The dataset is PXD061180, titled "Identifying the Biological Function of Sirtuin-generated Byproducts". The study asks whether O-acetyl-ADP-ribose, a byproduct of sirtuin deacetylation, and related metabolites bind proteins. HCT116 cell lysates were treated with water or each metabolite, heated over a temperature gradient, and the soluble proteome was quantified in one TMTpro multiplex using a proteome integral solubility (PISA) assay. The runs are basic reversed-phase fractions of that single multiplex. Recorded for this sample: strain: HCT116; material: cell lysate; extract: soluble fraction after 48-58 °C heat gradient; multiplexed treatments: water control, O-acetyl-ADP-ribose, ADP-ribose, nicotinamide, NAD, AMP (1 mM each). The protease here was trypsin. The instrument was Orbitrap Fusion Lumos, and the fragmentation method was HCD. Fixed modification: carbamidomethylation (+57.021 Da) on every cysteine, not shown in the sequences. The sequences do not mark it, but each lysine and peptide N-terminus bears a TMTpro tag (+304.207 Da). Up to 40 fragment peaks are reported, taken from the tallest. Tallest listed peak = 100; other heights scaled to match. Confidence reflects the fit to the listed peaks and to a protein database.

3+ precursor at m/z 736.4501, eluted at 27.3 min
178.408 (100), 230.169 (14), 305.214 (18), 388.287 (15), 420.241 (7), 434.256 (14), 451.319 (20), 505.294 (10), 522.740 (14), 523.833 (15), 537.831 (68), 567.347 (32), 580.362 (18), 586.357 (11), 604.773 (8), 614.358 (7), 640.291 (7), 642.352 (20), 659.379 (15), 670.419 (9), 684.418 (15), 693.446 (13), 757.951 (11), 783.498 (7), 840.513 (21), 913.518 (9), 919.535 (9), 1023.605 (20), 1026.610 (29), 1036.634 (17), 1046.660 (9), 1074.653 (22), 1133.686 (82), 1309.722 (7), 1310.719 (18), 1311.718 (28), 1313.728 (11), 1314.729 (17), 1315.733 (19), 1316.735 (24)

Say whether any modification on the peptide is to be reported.
No modification to report.

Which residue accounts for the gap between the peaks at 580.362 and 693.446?
Observed difference: 113.084. Matching residue: leucine or isoleucine (L/I). Residue mass: 113.084.

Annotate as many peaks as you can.
451.319	y_1+
580.362	y_2+
693.446	y_3+
840.513	y_4+
1036.634	y_6+
1133.686	y_7+
567.347	y_7++
783.498	y_8++
434.256	b_1+
505.294	b_2+
642.352	b_3+
1074.653	b_4+
537.831	b_4++
586.357	b_5++
684.418	b_7++
757.951	b_8++
614.358	a_3+
1046.660	a_4+
305.214	whole tag

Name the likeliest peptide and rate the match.
1) EAHKPPVFIEK (confidence 99%)

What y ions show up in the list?
y1, y2, y3, y4, y6, y7 and y8.